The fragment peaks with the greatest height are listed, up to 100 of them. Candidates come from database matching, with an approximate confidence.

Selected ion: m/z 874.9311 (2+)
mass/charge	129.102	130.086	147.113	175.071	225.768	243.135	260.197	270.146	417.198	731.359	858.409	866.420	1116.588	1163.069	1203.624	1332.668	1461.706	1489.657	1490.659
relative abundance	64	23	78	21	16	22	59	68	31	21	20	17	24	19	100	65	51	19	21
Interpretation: SSIEESQNEKDELLK
Match confidence: 99%
Modifications: none; Calculated mass: 1747.8476 Da; Precursor mass error: +0.0 ppm; Explained intensity: 93%; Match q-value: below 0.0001; Source protein: Uncharacterized protein (A0A3Q7IA95); Protein positions: 64-78; Measured neutral mass: 1747.848 Da; Order taken from the database: Q7-L13
Matched peaks:
- 129.102: y1-H2O
- 130.086: y1-NH3
- 147.113: y1
- 175.071: b2
- 243.135: internal-IE
- 260.197: y2
- 270.146: b3-H2O
- 417.198: b4
- 731.359: y12(2+)
- 866.420: precursor-NH3(2+)
- 1116.588: y9
- 1203.624: y10
- 1332.668: y11
- 1461.706: y12
- 1489.657: b13
- 1490.659: b13 13C

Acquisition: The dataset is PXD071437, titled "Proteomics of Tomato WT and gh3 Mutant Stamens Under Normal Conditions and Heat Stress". Organism: Solanum lycopersicum. Sample details: strain: Micro-Tom; material: stamens from 10 mm floral buds. Protein digestion was performed with trypsin. MS/MS acquired on Q Exactive.